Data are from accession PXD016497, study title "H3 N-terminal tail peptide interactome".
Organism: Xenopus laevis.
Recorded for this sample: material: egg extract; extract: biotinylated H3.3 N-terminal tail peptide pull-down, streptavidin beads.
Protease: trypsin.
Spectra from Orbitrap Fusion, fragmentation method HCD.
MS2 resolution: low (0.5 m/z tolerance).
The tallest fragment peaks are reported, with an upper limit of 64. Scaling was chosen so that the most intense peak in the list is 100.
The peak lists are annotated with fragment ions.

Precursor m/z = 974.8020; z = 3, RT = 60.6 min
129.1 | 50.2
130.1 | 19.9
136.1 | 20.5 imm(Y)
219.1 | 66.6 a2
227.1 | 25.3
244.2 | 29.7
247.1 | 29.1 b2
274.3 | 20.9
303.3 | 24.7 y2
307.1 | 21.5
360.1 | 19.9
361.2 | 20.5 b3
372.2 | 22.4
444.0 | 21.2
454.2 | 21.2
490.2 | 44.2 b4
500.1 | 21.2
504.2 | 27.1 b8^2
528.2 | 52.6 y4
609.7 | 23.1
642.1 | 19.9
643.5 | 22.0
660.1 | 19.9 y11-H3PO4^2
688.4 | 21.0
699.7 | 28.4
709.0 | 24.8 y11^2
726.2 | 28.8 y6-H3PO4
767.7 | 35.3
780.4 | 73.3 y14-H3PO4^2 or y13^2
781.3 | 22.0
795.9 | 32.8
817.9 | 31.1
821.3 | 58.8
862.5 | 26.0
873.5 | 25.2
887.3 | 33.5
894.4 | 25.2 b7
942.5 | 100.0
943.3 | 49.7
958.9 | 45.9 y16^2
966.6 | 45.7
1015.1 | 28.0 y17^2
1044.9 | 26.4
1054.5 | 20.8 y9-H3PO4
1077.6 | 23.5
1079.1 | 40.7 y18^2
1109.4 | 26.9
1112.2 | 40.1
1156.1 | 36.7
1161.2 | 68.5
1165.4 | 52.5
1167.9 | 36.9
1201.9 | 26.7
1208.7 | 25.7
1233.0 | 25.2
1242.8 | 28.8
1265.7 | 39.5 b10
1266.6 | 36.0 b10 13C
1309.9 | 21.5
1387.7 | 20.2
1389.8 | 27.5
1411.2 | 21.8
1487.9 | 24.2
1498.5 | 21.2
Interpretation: FVNEIYKIEEPGSTYLNTES[+79.9663]PQKR [0.90]
Mods: phosphorylation on S20
Chemical formula: C127H197N32O45P
Error: -0.2 ppm
Matched intensity: 32%
Cleavages seen: 10 of 23
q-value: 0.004
Residues whose order the peaks leave open: F1-V2, I5-Y6, P11-S13, T14-S20, P21-Q22, K23-R24